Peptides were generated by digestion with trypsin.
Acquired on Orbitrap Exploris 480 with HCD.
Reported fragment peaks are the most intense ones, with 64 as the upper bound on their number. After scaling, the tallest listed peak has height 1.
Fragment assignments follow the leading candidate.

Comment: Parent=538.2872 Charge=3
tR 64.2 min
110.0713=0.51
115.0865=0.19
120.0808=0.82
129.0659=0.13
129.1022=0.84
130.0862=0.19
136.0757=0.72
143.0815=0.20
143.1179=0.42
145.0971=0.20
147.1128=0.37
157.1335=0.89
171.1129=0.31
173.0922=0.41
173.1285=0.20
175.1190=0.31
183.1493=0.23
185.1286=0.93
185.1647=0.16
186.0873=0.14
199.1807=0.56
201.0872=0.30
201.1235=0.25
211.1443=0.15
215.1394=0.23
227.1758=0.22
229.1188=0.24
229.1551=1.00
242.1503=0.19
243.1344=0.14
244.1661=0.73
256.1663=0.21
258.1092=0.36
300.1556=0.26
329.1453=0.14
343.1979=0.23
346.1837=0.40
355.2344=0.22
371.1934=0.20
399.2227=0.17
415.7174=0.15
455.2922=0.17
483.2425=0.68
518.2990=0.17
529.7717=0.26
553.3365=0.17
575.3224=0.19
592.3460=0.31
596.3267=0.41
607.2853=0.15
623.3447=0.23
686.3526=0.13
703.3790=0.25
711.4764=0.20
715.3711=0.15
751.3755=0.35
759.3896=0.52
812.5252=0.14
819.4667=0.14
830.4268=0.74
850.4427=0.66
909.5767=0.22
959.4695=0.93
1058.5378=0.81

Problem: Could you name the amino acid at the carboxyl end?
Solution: That is arginine (R).

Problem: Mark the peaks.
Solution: y1 at 175.1190, y4 at 346.1837, y5 at 483.2425, y6 at 596.3267, y7 at 759.3896, y8 at 830.4268, y8²⁺ at 415.7174, y9 at 959.4695, y10 at 1058.5378, y10²⁺ at 529.7717, b2 at 185.1286, b3 at 256.1663, a2 at 157.1335, AEG internal at 258.1092, EGI internal at 300.1556, AAEG internal at 329.1453, AEGI internal at 371.1934, EGIV internal at 399.2227, imm(H) at 110.0713, imm(Y) at 136.0757

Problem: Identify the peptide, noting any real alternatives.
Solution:
- IAAEGIVEAYIHGGGR (0.99)
Looks chimeric with: KFELGQPTLQLLPK, 3+, precursor 537.99. Ions: y1 at 147.1128, y2 at 244.1661, b4 at 518.2990, b5 at 575.3224, b6 at 703.3790, y6 at 711.4764, y7 at 812.5252, y8 at 909.5767